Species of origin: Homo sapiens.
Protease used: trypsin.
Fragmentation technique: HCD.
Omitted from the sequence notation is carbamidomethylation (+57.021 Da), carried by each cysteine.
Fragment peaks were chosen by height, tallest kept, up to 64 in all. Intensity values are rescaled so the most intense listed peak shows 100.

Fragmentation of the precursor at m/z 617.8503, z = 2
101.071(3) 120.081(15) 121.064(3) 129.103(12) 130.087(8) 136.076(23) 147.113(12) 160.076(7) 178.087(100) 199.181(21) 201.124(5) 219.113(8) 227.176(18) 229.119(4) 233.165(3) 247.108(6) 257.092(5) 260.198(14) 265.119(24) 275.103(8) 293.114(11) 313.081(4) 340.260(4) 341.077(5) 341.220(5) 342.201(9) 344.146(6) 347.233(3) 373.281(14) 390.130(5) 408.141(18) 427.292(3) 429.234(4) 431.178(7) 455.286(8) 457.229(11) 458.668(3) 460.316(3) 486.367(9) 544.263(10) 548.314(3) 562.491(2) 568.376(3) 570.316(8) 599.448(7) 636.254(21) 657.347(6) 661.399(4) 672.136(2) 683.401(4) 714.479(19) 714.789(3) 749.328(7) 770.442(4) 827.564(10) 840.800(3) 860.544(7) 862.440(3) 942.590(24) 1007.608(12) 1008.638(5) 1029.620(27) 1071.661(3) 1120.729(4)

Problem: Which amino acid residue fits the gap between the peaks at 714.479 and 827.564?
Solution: The gap comes to 113.085. The residue that fits is leucine or isoleucine (L/I), residue mass 113.084.

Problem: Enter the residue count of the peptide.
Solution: Residues: 10.

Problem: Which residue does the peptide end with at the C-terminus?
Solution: Lysine, symbol K.

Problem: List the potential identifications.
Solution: [+42.0106]-YSDIDIILLK
How sure: near certain

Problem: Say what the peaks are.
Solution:
- y1 +K, 147.113
- y2 +L, 260.198
- y3 +L, 373.281
- y4 +I, 486.367
- y5 +I, 599.448
- y6 +D, 714.479
- y7 +I, 827.564
- y8 +D, 942.590
- y9 +S, 1029.620
- b2 +[+42.0106]-YS, 293.114
- b3 +D, 408.141
- b5 +ID, 636.254
- y1-H2O, 129.103
- y1-NH3, 130.087
- b2-H2O, 275.103
- b3-H2O, 390.130
- a1, 178.087
- a2, 265.119
- internal-II-CO, 199.181
- internal-DI-CO, 201.124
- internal-II, 227.176
- internal-DI, 229.119
- internal-IIL, 340.260
- internal-IDI, 342.201
- internal-DID, 344.146
- internal-SDID, 431.178
- internal-IDII, 455.286
- internal-DIDI, 457.229
- imm Y, 136.076

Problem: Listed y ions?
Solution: y1, y2, y3, y4, y5, y6, y7, y8 and y9.

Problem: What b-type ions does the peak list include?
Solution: b2, b3 and b5.

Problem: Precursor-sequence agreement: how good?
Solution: The error is +0.3 ppm, given a calculated m/z of 617.8501.